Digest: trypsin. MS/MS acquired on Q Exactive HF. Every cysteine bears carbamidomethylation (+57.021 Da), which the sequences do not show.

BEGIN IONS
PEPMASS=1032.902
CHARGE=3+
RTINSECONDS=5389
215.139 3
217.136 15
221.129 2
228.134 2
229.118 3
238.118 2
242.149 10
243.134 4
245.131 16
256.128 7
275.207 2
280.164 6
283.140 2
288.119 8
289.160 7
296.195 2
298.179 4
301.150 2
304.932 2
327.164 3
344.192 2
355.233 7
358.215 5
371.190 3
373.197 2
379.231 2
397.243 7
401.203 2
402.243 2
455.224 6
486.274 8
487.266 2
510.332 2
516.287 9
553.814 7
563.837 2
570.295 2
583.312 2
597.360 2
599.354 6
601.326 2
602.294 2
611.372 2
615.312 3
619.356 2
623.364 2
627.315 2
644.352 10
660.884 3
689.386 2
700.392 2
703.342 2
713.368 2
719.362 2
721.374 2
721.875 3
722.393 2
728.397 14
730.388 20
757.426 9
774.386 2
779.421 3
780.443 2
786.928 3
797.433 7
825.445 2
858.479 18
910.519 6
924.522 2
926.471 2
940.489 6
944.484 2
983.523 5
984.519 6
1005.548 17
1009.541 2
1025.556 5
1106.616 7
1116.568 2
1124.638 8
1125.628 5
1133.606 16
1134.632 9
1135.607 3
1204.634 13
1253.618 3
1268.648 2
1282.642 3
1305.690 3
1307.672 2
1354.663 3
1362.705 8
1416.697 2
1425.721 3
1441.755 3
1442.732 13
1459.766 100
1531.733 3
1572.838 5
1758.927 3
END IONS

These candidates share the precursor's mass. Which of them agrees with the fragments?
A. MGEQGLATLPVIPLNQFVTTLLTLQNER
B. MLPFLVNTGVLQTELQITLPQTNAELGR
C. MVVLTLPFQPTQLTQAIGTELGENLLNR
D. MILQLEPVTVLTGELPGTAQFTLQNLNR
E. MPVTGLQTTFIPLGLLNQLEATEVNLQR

Answer D: MILQLEPVTVLTGELPGTAQFTLQNLNR.

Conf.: 99%
Peak assignments:
m/z 289.160: y2 +NR
m/z 402.243: y3 +L
m/z 516.287: y4 +N
m/z 644.352: y5 +Q
m/z 757.426: y6 +L
m/z 858.479: y7 +T
m/z 1005.548: y8 +F
m/z 1133.606: y9 +Q
m/z 1204.634: y10 +A
m/z 1305.690: y11 +T
m/z 1362.705: y12 +G
m/z 1459.766: y13 +P
m/z 730.388: y13^2+
m/z 1572.838: y14 +L
m/z 786.928: y14^2+
m/z 1758.927: y16 +GE
m/z 245.131: b2 +MI
m/z 358.215: b3 +L
m/z 486.274: b4 +Q
m/z 599.354: b5 +L
m/z 728.397: b6 +E
m/z 825.445: b7 +P
m/z 924.522: b8 +V
m/z 1025.556: b9 +T
m/z 1124.638: b10 +V
m/z 627.315: y5-NH3
m/z 1116.568: y9-NH3
m/z 1441.755: y13-H2O
m/z 1442.732: y13-NH3
m/z 721.374: y13-H2O^2+
m/z 721.875: y13-NH3^2+
m/z 1106.616: b10-H2O
m/z 217.136: a2
m/z 215.139: internal LT
m/z 228.134: internal NL
m/z 238.118: internal PGT-H2O
m/z 242.149: internal LQ
m/z 243.134: internal LE
m/z 256.128: internal PGT
m/z 283.140: internal TAQ-H2O
m/z 288.119: internal TGE
m/z 301.150: internal TAQ
m/z 327.164: internal PGTA
m/z 355.233: internal ILQ
m/z 371.190: internal QLE
m/z 397.243: internal PVTV
m/z 401.203: internal LTGE
m/z 455.224: internal PGTAQ
m/z 510.332: internal PVTVL
m/z 602.294: internal PGTAQF
m/z 611.372: internal PVTVLT